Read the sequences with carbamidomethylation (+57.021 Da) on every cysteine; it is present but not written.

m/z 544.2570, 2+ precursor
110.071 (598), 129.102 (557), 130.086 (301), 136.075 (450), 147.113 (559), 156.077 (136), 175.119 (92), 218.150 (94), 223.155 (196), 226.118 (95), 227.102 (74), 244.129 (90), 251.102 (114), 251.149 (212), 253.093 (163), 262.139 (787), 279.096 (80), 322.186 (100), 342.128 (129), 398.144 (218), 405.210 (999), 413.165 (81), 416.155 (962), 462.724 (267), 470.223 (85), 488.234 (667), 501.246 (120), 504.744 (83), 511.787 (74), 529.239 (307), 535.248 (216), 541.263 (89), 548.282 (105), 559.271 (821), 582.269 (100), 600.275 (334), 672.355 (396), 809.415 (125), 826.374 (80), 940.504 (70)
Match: YDHIAPEDK, secure
Chemical formula: C48H70N12O17 | Theoretical neutral mass: 1086.4982 Da | Precursor mass error: +1.2 ppm | Share of listed intensity explained: 93% | Bond coverage: 7 of 8 | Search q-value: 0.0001 | Protein's organism: Marchantia polymorpha
Fragment annotation: y7^2 (405.210), b3 (416.155), y5 (559.271), y2 (262.139), y4 (488.234), imm H (110.071), y1 (147.113), y1-H2O (129.102), imm Y (136.075), y6 (672.355), b5 (600.275), b4 (529.239), y1-NH3 (130.086), y8^2 (462.724), b3-H2O (398.144), p-H2O^2 (535.248), int(HI) (251.149), int(HI-CO) (223.155), int(DH) (253.093), int(PED) (342.128), y7 (809.415), a4 (501.246), a2 (251.102), int(HIA) (322.186), b5-H2O (582.269), y2-H2O (244.129), y5-H2O (541.263), y4-H2O (470.223), int(APED) (413.165), b7 (826.374), b2 (279.096), int(PE) (227.102)

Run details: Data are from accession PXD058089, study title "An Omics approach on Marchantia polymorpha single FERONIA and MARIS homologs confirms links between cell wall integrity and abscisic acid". Biological source: Marchantia polymorpha. Sample details: run type: fraction series; material: thallus with rhizoids; pooled conditions: Tak-1, Tak-2, Mpfer-1, Mpmri-1; extract: strong cation exchange fractionation; fraction: SCX fraction 7. Cleaved with trypsin. Spectra from Q Exactive Plus, fragmentation method HCD.